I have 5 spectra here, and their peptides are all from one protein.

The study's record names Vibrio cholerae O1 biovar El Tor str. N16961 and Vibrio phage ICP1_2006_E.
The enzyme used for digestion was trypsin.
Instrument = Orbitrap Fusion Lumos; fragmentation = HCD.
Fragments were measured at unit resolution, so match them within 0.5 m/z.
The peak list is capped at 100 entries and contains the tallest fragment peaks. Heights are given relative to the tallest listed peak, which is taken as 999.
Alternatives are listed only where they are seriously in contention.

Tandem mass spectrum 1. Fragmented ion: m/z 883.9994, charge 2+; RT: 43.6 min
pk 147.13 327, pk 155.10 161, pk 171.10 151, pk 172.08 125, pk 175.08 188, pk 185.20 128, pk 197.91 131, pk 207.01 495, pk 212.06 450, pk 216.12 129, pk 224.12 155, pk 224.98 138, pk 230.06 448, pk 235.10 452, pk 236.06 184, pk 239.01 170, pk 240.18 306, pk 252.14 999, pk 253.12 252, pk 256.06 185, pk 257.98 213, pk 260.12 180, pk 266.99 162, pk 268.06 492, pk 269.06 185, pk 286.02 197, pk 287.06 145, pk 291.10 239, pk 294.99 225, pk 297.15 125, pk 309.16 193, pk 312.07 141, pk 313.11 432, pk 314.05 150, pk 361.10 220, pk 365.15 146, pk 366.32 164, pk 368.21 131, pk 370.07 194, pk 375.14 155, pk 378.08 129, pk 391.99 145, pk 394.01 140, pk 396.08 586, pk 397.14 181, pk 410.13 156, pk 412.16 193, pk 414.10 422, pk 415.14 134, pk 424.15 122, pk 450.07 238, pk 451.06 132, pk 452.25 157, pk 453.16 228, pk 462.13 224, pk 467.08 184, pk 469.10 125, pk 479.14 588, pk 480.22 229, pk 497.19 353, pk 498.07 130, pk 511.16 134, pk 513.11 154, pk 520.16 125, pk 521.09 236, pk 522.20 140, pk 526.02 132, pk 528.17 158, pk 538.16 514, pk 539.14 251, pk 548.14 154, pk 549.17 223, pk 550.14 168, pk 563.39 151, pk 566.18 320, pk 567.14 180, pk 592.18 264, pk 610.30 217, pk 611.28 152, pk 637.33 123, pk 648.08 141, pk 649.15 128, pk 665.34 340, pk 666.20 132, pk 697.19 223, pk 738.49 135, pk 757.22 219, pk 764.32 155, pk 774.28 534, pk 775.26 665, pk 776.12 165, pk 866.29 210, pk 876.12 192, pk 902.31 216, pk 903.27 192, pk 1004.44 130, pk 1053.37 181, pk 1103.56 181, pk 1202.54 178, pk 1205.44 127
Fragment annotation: y1 +K = 147.13, y2 +L = 260.12, y3 +T = 361.10, y5 +TT = 563.39, y7 +PN = 774.28, b2 +HN = 252.14, b3 +G = 309.16, b4 +T = 410.13, b5 +G = 467.08, b6 +V = 566.18, b7 +V = 665.34, b8 +V = 764.32, b10 2+ +TK = 497.19, b2-NH3 = 235.10, b3-H2O = 291.10, b6-NH3 = 549.17, a2 = 224.12, a7 = 637.33, b7 iso1 = 666.20
Possible peptides:
* HNGTGVVVTKPNTTTLK - 0.99

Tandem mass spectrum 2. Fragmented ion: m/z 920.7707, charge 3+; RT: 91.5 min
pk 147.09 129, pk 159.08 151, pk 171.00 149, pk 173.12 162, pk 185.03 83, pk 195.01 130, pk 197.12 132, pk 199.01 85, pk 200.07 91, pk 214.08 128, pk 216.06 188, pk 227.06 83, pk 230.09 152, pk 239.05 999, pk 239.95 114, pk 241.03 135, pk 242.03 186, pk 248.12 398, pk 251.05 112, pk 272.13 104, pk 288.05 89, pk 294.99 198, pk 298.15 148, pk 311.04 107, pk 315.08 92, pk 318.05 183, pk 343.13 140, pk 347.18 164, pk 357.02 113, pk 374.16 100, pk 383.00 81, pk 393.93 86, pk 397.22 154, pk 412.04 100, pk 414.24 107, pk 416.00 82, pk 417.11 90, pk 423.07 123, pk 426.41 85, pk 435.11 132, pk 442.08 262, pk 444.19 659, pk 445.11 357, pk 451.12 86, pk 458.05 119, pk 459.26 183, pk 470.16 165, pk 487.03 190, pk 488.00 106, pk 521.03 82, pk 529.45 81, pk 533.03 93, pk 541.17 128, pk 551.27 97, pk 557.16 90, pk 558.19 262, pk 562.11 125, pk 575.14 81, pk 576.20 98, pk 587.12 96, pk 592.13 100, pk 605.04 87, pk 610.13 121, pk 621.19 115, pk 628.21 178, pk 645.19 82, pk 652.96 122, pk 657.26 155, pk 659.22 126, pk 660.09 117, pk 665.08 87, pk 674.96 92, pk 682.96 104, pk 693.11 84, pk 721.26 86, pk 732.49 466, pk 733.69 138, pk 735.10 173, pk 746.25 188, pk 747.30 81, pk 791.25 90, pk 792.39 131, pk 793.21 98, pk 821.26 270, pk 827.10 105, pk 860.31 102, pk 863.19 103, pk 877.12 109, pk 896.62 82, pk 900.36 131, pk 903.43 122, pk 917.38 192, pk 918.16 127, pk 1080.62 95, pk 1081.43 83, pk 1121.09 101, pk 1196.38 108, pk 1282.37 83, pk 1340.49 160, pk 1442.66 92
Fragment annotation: y1 +K = 147.09, y2 +T = 248.12, y3 +V = 347.18, y4 +P = 444.19, y5 +N = 558.19, y6 +T = 659.22, y7 +S = 746.25, y8 +N = 860.31, y9 +G = 917.38, y12 +SDY = 1282.37, y14 2+ +TG = 721.26, y17 2+ +VVN = 877.12, b5 = 487.03, y2-H2O = 230.09, y9-NH3 = 900.36, b3-H2O = 242.03, b4-NH3 = 357.02, a6 = 645.19, y5-NH3 or y10 2+ = 541.17, imm W = 159.08, y7 iso1 = 747.30
Possible peptides:
* GSDNIWYTAVVNTGSDYGNSTNPVTK - 0.99

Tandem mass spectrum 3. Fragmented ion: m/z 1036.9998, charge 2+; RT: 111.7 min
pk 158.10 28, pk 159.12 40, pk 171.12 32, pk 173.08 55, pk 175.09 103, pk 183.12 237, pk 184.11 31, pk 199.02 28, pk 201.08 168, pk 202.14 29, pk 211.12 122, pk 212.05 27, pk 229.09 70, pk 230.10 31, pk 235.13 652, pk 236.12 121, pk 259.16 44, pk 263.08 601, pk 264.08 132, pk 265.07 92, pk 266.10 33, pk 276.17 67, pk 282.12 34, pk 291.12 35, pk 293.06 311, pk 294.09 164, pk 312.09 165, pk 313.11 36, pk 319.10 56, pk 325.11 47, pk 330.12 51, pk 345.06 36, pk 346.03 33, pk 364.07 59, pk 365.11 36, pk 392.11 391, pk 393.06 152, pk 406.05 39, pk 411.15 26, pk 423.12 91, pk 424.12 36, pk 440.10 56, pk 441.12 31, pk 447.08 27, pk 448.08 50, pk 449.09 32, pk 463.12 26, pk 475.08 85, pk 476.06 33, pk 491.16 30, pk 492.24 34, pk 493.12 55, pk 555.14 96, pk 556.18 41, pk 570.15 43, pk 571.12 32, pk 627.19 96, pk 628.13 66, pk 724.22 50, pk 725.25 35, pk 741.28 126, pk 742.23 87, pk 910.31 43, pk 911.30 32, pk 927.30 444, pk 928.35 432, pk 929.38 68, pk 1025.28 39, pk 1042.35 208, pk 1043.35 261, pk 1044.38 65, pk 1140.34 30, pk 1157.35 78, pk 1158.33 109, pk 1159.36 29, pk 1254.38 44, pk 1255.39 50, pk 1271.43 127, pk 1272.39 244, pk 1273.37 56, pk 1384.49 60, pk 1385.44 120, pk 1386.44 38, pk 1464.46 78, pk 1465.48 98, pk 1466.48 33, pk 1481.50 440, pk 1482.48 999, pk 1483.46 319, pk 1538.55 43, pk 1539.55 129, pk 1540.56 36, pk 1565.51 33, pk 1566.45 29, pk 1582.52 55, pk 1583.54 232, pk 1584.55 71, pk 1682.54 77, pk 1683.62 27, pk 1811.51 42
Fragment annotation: y1 +R = 175.09, y2 +T = 276.17, y3 +F = 423.12, y5 +GF = 627.19, y6 +N = 741.28, y7 +W = 927.30, y8 +D = 1042.35, y9 +D = 1157.35, y10 +N = 1271.43, y11 +L = 1384.49, y12 +P = 1481.50, b2 +VY = 263.08, b3 +E = 392.11, b4 +V = 491.16, y3-NH3 = 406.05, y6-NH3 = 724.22, y7-NH3 = 910.31, y8-NH3 = 1025.28, y9-NH3 = 1140.34, y10-NH3 = 1254.38, y12-NH3 = 1464.46, y13-NH3 = 1565.51, a2 = 235.13, a3 = 364.07, a4 = 463.12, imm W = 159.12, y3 iso1 = 424.12, y7-NH3 iso1 = 911.30, y13-NH3 iso1 = 1566.45
Possible peptides:
* VYEVTPLNDDWNGFFTR - 0.99

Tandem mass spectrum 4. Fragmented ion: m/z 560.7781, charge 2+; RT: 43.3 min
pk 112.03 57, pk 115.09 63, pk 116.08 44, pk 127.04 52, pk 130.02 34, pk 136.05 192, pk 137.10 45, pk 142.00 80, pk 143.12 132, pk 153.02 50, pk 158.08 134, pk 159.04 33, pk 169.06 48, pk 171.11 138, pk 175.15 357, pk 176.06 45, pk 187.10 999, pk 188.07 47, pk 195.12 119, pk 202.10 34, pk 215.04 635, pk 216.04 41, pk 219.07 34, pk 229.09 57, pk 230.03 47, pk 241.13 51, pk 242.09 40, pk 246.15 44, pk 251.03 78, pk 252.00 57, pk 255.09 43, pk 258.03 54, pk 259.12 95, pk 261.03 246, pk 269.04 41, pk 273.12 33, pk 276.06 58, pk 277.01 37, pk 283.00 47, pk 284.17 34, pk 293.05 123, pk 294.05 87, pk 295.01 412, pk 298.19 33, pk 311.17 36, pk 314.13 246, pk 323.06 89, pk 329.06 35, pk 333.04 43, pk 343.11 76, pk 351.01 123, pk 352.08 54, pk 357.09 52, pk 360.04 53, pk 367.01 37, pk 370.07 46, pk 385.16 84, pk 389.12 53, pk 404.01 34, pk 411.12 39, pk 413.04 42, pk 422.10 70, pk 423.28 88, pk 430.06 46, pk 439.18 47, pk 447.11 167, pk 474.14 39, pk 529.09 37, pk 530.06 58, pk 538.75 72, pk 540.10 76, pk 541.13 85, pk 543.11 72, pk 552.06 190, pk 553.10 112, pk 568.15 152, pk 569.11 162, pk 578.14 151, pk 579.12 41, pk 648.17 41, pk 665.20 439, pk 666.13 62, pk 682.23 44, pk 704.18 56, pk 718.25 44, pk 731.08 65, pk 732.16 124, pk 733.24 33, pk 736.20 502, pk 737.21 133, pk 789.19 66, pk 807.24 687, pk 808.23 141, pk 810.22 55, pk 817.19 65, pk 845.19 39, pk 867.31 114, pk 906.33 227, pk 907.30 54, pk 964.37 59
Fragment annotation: y1 +R = 175.15, y2 +A = 246.15, y3 +N = 360.04, y4 +S = 447.11, y5 +M = 578.14, y6 +S = 665.20, y7 +A = 736.20, y8 +A = 807.24, y9 +V = 906.33, b2 +DV = 215.04, b3 +V = 314.13, b4 +A = 385.16, b6 +AS = 543.11, y1-NH3 = 158.08, y3-NH3 = 343.11, y4-NH3 = 430.06, y6-NH3 = 648.17, y7-H2O = 718.25, b4-H2O = 367.01, a2 = 187.10, a4 = 357.09, y5 iso1 = 579.12, y6 iso1 = 666.13, y7 iso1 = 737.21, y8 iso1 = 808.23, y9 iso1 = 907.30
Possible peptides:
* DVVAASMSNAR - 0.99

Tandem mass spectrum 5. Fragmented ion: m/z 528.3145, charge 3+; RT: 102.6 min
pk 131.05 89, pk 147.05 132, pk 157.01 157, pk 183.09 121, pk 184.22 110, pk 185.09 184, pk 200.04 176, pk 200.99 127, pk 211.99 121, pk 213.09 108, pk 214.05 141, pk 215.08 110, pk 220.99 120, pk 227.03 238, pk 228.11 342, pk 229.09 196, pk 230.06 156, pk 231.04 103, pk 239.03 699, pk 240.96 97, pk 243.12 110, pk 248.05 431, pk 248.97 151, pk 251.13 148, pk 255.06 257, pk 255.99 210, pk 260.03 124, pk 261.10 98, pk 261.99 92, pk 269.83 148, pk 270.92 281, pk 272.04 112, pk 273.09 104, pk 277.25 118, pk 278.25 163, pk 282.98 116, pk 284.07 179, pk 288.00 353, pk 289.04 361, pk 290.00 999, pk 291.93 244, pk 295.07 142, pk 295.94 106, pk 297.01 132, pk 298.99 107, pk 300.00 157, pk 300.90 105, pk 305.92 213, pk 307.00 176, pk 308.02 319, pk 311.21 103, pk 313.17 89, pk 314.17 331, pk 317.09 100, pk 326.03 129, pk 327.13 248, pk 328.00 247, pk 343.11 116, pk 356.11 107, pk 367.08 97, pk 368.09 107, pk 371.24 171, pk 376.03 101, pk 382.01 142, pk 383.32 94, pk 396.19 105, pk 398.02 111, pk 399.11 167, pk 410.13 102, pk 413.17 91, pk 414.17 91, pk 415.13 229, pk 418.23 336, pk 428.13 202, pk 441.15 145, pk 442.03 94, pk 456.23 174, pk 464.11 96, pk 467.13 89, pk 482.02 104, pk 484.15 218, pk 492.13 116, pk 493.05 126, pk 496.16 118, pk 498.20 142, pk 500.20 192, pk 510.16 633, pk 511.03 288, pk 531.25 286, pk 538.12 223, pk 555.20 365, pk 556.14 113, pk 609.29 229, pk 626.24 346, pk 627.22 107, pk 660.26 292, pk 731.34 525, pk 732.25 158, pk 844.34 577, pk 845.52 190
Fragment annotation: y1 +K = 147.05, y2 +T = 248.05, y4 +GI = 418.23, y5 +L = 531.25, y6 +E = 660.26, y7 +A = 731.34, y8 +L = 844.34, b2 +VQ = 228.11, b3 +V = 327.13, b4 +N = 441.15, b5 +N = 555.20, b6 +A = 626.24, y3-H2O = 343.11, a2 = 200.04, b5 iso1 = 556.14, b6 iso1 = 627.22, y7 iso1 = 732.25, y8 iso1 = 845.52
Possible peptides:
* VQVNNAILAELGITK - 0.99

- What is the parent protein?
  Uncharacterized protein ORF70 (ORF70, F1D192, Vibrio phage).

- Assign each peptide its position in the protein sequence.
  DVVAASMSNAR (33-43), GSDNIWYTAVVNTGSDYGNSTNPVTK (58-83), VYEVTPLNDDWNGFFTR (93-109), HNGTGVVVTKPNTTTLK (197-213), VQVNNAILAELGITK (214-228).

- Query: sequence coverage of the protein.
  In residues: 86 of 355, or 24%.